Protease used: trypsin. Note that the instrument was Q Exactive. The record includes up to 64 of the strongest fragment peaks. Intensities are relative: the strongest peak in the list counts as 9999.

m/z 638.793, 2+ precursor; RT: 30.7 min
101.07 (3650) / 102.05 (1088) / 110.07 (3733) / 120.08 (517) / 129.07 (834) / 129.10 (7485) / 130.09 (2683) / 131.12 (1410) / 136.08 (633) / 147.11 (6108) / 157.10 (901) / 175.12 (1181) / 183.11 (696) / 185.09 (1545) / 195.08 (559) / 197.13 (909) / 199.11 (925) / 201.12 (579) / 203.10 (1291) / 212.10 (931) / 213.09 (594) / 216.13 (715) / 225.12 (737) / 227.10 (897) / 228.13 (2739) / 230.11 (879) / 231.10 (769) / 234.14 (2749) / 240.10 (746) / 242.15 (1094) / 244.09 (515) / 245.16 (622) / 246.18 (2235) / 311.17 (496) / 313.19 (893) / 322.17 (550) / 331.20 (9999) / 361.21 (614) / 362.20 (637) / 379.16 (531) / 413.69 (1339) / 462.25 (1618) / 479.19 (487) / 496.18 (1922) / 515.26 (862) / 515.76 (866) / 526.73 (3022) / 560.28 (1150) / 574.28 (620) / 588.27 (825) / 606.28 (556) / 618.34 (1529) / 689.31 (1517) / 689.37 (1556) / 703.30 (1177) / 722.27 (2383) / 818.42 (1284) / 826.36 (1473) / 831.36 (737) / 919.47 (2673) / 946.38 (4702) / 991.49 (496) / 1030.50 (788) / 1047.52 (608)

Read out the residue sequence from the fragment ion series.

In neutral form, the 2+ precursor at m/z 638.793 has a mass of 1275.571 Da.

Series: y; read from: C-terminus; start: water plus a proton (19.018):
y1 147.11: +128.09 = K
y2 234.14: +87.03 = S
y3 331.20: +97.06 = P
y5 574.28: +243.08 = a gap that could be D + Q, or E + N
y6 689.31: +115.03 = D
y7 826.36: +137.05 = H
Gap from the last y ion to MH+: 450.22 = a gap, not read here

Here is the b series, read from the N-terminus and starting from a proton (1.007):
b? 225.12: +224.11 = a gap, not read here
b? 322.17: +97.05 = P
b? 588.27: +266.10 = a gap that could be E + H
b? 703.30: +115.03 = D
b? 831.36: +128.06 = Q
b? 946.38: +115.02 = D
From the last b ion to the whole peptide (MH+ - H2O): 312.19 = tentatively R + R

The complement of y 826.36 lies 129.06 from b 322.17: E

These singly charged ions give only part of the sequence: <gap 224.11>PEHDQDPSK.

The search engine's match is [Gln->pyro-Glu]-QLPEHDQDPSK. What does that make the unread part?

[Gln->pyro-Glu]-QL accounts for the 224.11 gap (calc. 224.116).
Peptide mass: 1275.573 Da (calculated).

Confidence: 0.99
Fragment ions:
ion	m/z
Q immonium	101.07
E immonium	102.05
H immonium	110.07
y1-18	129.10
y1-17	130.09
y1	147.11
PS-28 internal	157.10
PS internal	185.09
a2	197.13
PE-28 internal	199.11
DP internal	213.09
y2-18	216.13
b2	225.12
PE internal	227.10
y2	234.14
DQ internal	244.09
y3-18	313.19
b3	322.17
y3	331.20
y7^2	413.69
PEHD internal	479.19
HDQD internal	496.18
y9^2	526.73
a5	560.28
y5	574.28
b5	588.27
y6	689.31
b6	703.30
PEHDQD internal	722.27
y7	826.36
b7	831.36
b8	946.38
Probably mixed in: AGVQTEAGVTDVK (2+, m/z 637.83): b2 129.07, b3 228.13, y2 246.18, y3 361.21, y4 462.25, y6 618.34, y7 689.37, y8 818.42, y9 919.47, y10 1047.52